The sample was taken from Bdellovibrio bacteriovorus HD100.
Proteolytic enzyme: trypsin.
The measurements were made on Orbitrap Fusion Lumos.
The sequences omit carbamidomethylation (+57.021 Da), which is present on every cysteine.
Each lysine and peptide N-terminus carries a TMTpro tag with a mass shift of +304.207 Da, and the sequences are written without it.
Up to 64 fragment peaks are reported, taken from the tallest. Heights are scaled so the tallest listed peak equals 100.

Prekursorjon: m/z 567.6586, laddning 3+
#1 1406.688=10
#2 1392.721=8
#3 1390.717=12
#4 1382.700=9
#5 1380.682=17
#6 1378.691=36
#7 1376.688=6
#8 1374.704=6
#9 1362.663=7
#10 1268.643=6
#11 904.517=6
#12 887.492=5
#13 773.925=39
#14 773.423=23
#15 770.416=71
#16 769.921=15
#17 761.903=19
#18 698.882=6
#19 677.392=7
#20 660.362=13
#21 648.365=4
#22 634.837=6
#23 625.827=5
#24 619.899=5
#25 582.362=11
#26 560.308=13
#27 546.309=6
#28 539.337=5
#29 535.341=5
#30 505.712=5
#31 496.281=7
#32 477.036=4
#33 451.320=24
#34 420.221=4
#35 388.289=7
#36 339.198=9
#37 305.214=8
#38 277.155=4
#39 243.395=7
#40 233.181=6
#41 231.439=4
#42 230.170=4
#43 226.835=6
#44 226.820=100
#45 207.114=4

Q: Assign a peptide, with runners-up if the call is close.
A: TRDLNSQMK, probability 99%

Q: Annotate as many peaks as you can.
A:
451.320 → y1 +K
582.362 → y2 +M
648.365 → y8++
677.392 → b3 +TRD
339.198 → b3++
904.517 → b5 +LN
496.281 → b6++ +S
560.308 → b7++ +Q
625.827 → b8++ +M
660.362 → b3-NH3
887.492 → b5-NH3
305.214 → whole tag

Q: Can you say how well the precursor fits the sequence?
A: That is an error of +0.2 ppm, since the calculated m/z is 567.6585.

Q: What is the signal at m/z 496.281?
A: m/z 496.281 = b6++; the first 6 residues (TRDLNS), charge 2+.